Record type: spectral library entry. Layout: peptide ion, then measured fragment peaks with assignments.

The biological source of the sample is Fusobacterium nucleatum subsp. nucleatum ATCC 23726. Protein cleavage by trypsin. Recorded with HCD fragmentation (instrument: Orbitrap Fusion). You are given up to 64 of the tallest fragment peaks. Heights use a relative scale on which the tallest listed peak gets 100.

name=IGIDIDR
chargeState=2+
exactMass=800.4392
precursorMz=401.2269
87.100   5
101.071   12
110.071   2
112.087   4 <immonium R-NH3>
115.087   1
116.071   4
129.102   14
130.086   14
142.123   10
143.118   22 <a2>
147.113   34
157.134   2
158.056   4
158.093   7 <y1-NH3>
159.077   2
169.134   5
171.113   15 <b2>
173.454   2
175.119   59 <y1>
183.113   5
183.150   44
185.129   2
187.072   3
187.144   100
197.129   6
199.181   3
201.124   22
211.108   2
211.145   19
212.103   2
215.139   11
229.119   16
229.155   2
242.187   3
243.134   9
244.166   3
255.109   2
255.135   3
260.197   20
273.120   19 <y2-NH3>
286.140   20 <GID internal>
290.147   6 <y2>
300.156   4
308.161   2
326.172   3
339.240   2
344.146   3 <DID internal>
344.182   2
357.250   52
371.230   6
386.204   5 <y3-NH3>
389.240   2
403.231   46 <y3>
429.199   4
456.319   5
501.231   5 <y4-NH3>
518.257   29 <y4>
567.352   2
573.361   2
585.362   3
631.342   9 <y5>
653.326   2
671.339   3 <y6-NH3>
688.363   51 <y6>
Chance of being right: 99%

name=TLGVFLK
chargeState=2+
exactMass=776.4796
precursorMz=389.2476
86.096   45 <immonium L/I>
101.071   15
120.081   79 <immonium F>
126.091   1
126.128   1
129.102   24 <y1-H2O>
130.069   1
130.086   11 <y1-NH3>
142.123   6
143.118   9 <LG-CO internal>
147.113   24 <y1>
157.097   7 <GV internal>
157.134   10
158.093   2
159.076   2
159.092   2
169.134   4
171.113   2 <LG internal>
173.129   2
173.456   2
174.070   2
175.119   12
183.149   7
185.165   5
186.124   4
187.144   100 <a2>
199.144   2
204.135   6
211.144   6
213.160   1
215.139   6 <b2>
217.137   2
219.149   5 <VF-CO internal>
225.160   3
233.165   23 <FL-CO internal>
242.187   4 <y2-H2O>
243.134   2
247.144   5 <VF internal>
254.150   1 <b3-H2O>
259.144   10
260.197   19 <y2>
261.160   4 <FL internal>
270.182   5 <LGV internal>
271.108   2
272.161   3 <b3>
277.119   1
281.198   2
288.134   3
289.134   4
299.208   2
304.166   29 <GVF internal>
306.160   5
317.219   3
372.228   2
407.266   12 <y3>
417.250   2 <LGVF internal>
419.244   8
464.288   2
499.271   2
506.334   2 <y4>
516.297   15
518.295   1 <b5>
563.355   12 <y5>
676.438   1 <y6>
Chance of being right: 99%